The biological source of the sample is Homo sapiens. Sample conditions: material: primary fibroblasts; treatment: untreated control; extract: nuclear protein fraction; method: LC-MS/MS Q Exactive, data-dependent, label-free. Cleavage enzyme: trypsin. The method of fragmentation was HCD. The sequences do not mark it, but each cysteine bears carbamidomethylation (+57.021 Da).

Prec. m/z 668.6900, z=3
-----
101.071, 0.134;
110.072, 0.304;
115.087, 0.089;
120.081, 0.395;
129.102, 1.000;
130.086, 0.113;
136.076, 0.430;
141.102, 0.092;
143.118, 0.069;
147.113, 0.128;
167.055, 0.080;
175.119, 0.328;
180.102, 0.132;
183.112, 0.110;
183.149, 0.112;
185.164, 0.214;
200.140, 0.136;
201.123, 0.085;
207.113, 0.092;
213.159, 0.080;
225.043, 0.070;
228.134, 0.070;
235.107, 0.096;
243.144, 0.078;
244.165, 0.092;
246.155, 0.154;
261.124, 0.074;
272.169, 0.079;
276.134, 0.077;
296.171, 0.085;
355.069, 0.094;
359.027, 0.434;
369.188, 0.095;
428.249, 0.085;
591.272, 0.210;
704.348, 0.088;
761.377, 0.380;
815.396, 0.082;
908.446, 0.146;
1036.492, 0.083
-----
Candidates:
  KVTGKDPLEQFGISEEAR (90%)
Mods: none
Monoisotopic mass: 2003.0324 Da
Precursor mass error: +7.9 ppm
Backbone bonds with an ion: 7 of 17
Taxon: Homo sapiens
What each peak is:
-----
101.071, 0.134 [imm(Q)];
110.072, 0.304 [none];
115.087, 0.089 [none];
120.081, 0.395 [imm(F)];
129.102, 1.000 [none];
130.086, 0.113 [none];
136.076, 0.430 [none];
141.102, 0.092 [none];
143.118, 0.069 [none];
147.113, 0.128 [none];
167.055, 0.080 [none];
175.119, 0.328 [y1];
180.102, 0.132 [none];
183.112, 0.110 [none];
183.149, 0.112 [none];
185.164, 0.214 [none];
200.140, 0.136 [none];
201.123, 0.085 [none];
207.113, 0.092 [none];
213.159, 0.080 [none];
225.043, 0.070 [none];
228.134, 0.070 [none];
235.107, 0.096 [none];
243.144, 0.078 [none];
244.165, 0.092 [none];
246.155, 0.154 [y2];
261.124, 0.074 [none];
272.169, 0.079 [none];
276.134, 0.077 [none];
296.171, 0.085 [none];
355.069, 0.094 [none];
359.027, 0.434 [none];
369.188, 0.095 [none];
428.249, 0.085 [none];
591.272, 0.210 [y5];
704.348, 0.088 [y6];
761.377, 0.380 [y7];
815.396, 0.082 [none];
908.446, 0.146 [y8];
1036.492, 0.083 [y9]
-----